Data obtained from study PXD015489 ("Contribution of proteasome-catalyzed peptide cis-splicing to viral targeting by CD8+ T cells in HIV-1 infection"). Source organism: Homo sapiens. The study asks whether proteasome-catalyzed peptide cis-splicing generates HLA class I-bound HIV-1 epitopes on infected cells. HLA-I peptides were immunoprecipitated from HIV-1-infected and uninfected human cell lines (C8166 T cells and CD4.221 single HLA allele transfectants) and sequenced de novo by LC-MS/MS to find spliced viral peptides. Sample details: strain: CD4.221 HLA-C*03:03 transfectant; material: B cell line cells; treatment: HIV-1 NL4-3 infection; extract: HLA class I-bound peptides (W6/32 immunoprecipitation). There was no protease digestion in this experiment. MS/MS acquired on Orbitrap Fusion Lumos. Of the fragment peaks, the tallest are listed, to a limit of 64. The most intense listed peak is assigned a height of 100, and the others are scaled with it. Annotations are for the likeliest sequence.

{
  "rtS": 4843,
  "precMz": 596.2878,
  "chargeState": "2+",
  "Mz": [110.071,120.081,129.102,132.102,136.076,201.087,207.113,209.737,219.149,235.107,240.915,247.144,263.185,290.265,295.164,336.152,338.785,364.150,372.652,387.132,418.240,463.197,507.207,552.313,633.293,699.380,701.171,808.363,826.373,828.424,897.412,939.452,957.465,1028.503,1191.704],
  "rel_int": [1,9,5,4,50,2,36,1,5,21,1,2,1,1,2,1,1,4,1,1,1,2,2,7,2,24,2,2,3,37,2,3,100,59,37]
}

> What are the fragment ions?
y_1 +L	132.102
y_2 +Y	295.164
y_4 +RT	552.313
y_5 +F	699.380
y_6 +E	828.424
y_7 +E	957.465
y_8 +A	1028.503
b_2 +YA	235.107
b_3 +E	364.150
b_7	897.412
y_7-H2O	939.452
a_2	207.113
a_3	336.152
internal-AE	201.087
imm. F	120.081
imm. Y	136.076

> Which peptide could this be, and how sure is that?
{"YAEEFRTYL": "99%"}

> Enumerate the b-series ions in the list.
b2, b3 and b7.

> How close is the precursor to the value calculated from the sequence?
Compared with the calculated m/z (596.2877), the error amounts to +0.2 ppm.